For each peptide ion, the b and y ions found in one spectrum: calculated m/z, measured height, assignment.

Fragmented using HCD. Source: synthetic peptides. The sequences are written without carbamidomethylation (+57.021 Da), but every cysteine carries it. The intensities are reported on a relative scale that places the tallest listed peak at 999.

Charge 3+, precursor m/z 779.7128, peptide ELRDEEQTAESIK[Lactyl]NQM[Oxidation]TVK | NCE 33
147.113	612	y1
243.134	114	b2
246.181	95	y2
347.229	268	y3
468.745	278	y7++
494.264	194	y4
501.230	280	b8++
622.323	198	y5
643.305	206	b5
736.366	932	y6
772.347	382	b6
900.406	514	b7
936.482	999	y7
1001.453	369	b8
1049.566	233	y8
1072.491	290	b9
1136.598	340	y9
1201.533	252	b10
1265.641	212	y10
1288.565	295	b11
1401.649	263	b12

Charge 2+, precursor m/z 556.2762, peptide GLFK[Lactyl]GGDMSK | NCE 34
147.113	259	y1
171.113	188	b2
234.145	208	y2
318.181	45	b3
365.185	191	y3
397.689	69	y7++
471.223	135	y8++
480.212	33	y4
537.234	60	y5
594.255	999	y6
794.371	555	y7
941.440	407	y8

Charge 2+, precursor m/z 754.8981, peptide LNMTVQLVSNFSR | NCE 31
175.119	280	y1
228.134	955	b2
262.151	160	y2
359.175	204	b3
409.219	28	y3
460.222	129	b4
475.756	14	y8++
523.262	146	y4
559.291	82	b5
610.294	642	y5
698.356	4	y12++
709.363	574	y6
800.433	3	b7
822.447	486	y7
950.505	999	y8
1049.574	462	y9
1150.621	453	y10
1247.645	4	b11
1281.662	181	y11
1395.705	8	y12

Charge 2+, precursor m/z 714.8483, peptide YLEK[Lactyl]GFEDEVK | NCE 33
147.113	204	y1
246.181	176	y2
277.155	405	b2
375.224	73	y3
406.197	77	b3
490.251	176	y4
512.253	64	y8++
606.313	34	b4
619.293	130	y5
766.362	170	y6
823.383	999	y7
1023.499	519	y8
1152.542	645	y9
1265.626	87	y10

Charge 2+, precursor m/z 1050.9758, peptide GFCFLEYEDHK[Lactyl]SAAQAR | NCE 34
175.119	729	y1
205.097	207	b2
246.156	188	y2
365.128	302	b3
374.215	169	y3
445.252	236	y4
470.752	53	y8++
516.289	159	y5
603.321	608	y6
674.318	80	y11++
738.839	62	y12++
795.381	50	y13++
803.437	458	y7
940.496	999	y8
1055.523	428	y9
1184.565	412	y10
1347.629	522	y11
1476.671	380	y12
1589.755	160	y13

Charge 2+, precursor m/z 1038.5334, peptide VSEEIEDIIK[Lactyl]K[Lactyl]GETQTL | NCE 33
132.102	222	y1
187.108	191	b2
233.150	624	y2
316.150	162	b3
361.208	131	y3
445.193	999	b4
462.256	122	y4
558.277	491	b5
687.320	273	b6
802.346	905	b7
848.436	328	y7
915.431	459	b8
1028.515	108	b9
1048.552	371	y8
1228.631	94	b10

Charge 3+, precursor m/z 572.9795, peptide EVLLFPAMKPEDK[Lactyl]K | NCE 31
147.113	112	y1
229.118	406	b2
342.202	70	b3
344.679	9	y5++
347.229	377	y2
408.727	23	y6++
455.286	17	b4
462.256	57	y3
509.766	91	y8++
558.292	999	y9++
563.820	3	b10++
591.298	9	y4
628.341	521	b11++
631.826	428	y10++
688.351	501	y5
744.910	59	y12++
816.446	97	y6
901.485	37	b8
947.487	75	y7
1018.524	90	y8
1115.577	156	y9
1262.645	19	y10
1488.813	3	y12